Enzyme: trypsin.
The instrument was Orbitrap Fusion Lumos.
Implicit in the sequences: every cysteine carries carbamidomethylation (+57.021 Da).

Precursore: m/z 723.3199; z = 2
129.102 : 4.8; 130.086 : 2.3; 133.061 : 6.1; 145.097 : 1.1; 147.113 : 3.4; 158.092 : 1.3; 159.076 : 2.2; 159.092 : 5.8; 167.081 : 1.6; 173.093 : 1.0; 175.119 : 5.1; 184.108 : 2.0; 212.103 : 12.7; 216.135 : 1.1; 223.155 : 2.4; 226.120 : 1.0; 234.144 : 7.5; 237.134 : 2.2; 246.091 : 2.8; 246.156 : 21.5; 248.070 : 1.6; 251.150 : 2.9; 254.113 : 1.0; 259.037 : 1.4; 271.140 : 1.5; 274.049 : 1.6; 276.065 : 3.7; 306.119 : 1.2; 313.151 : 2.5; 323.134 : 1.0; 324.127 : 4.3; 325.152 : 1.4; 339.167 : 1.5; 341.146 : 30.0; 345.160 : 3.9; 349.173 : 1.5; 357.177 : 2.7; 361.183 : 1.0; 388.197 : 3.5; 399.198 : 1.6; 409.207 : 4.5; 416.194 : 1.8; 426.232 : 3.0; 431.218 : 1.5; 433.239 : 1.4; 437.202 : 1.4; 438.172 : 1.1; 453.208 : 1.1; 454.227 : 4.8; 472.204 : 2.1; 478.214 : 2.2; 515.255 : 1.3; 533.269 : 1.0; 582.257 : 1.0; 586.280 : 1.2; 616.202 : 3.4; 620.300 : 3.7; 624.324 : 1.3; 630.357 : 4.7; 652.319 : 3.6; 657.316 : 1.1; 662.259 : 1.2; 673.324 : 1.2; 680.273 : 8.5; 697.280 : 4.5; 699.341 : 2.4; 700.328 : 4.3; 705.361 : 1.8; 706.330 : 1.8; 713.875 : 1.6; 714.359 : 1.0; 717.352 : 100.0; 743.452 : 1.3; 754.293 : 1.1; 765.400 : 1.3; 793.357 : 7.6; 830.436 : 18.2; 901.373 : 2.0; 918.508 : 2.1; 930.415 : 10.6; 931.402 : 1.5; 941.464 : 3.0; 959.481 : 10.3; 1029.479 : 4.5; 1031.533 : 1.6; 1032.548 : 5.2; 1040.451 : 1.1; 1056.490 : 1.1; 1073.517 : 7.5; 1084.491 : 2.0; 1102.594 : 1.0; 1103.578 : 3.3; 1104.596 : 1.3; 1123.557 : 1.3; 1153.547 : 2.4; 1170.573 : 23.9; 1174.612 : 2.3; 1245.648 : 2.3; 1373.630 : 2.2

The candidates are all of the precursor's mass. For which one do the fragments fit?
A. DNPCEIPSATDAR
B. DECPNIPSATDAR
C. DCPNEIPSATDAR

Answer C: DCPNEIPSATDAR. Compare the matched b and y ions: 9 for A, 8 for B and 12 for C.

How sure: 99%
Peaks accounted for: 717.352 -> y7, 341.146 -> internal PNE, 1170.573 -> y11, 246.156 -> y2, 830.436 -> y8, 212.103 -> internal PN, 959.481 -> y9, 1073.517 -> y10, 175.119 -> y1, 454.227 -> internal PNEI, 700.328 -> y7-NH3, 620.300 -> y6, 276.065 -> b2, 616.202 -> b5, 941.464 -> y9-H2O, 357.177 -> internal NEI, 699.341 -> y7-H2O, 1153.547 -> y11-NH3, 159.076 -> internal SA, 472.204 -> internal PSATD, 184.108 -> internal PN-CO, 248.070 -> a2, 339.167 -> internal NEI-H2O, 158.092 -> y1-NH3, 515.255 -> y5-H2O, 1056.490 -> y10-NH3, 323.134 -> internal PNE-H2O, 533.269 -> y5, 361.183 -> y3
Likely co-fragmented peptide: ATGWVHISDEDSK (2+), giving 147.113 -> y1, 173.093 -> b2, 234.144 -> y2, 349.173 -> y3, 416.194 -> b4, 478.214 -> y4, 652.319 -> b6, 680.273 -> y6, 765.400 -> b7, 793.357 -> y7, 930.415 -> y8, 1029.479 -> y9, 1373.630 -> y12